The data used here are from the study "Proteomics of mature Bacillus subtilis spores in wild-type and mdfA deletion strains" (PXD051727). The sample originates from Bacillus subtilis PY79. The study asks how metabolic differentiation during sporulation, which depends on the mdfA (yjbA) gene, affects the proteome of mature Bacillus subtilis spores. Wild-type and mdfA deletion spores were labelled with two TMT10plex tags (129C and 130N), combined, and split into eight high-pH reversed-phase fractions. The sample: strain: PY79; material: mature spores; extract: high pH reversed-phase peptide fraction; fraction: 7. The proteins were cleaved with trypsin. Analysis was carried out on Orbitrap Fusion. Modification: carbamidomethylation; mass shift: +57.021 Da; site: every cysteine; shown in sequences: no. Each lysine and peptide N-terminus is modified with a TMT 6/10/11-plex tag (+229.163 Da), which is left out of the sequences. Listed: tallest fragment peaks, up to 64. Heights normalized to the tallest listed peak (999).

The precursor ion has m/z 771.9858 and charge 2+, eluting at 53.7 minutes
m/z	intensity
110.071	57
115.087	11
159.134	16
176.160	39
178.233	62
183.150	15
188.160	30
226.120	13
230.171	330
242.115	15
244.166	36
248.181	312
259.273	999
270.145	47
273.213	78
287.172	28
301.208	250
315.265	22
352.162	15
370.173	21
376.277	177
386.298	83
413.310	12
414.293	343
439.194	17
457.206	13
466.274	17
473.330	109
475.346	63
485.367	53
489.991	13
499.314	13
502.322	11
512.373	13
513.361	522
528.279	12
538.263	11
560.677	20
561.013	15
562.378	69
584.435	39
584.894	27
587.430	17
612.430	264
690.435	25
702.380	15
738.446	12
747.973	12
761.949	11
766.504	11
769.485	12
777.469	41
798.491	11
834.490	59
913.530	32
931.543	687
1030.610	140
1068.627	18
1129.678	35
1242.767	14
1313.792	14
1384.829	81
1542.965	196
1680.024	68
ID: AIVVPGSQSVK
How sure: almost certain
Modified residues: only the fixed ones | Error: +1.5 ppm | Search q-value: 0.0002 | Protein's organism: Bacillus subtilis | Precursor neutral mass: 1541.957 Da | Residues the ladder does not order: none
Assignments: cleaved tag at 230.171, int. PGS at 242.115, a1 at 273.213, b1 at 301.208, int. PGSQ at 370.173, y1 at 376.277, a2 at 386.298, b2 at 414.293, int. PGSQS at 457.206, y7^2+ at 466.274, y2 at 475.346, a3 at 485.367, b3 at 513.361, y3 at 562.378, a4 at 584.435, b4 at 612.430, y4 at 690.435, b6 at 766.504, y5 at 777.469, y6 at 834.490, y7-H2O at 913.530, y7 at 931.543, y8 at 1030.610, b9 at 1068.627, y9 at 1129.678, y10 at 1242.767, parent at 1542.965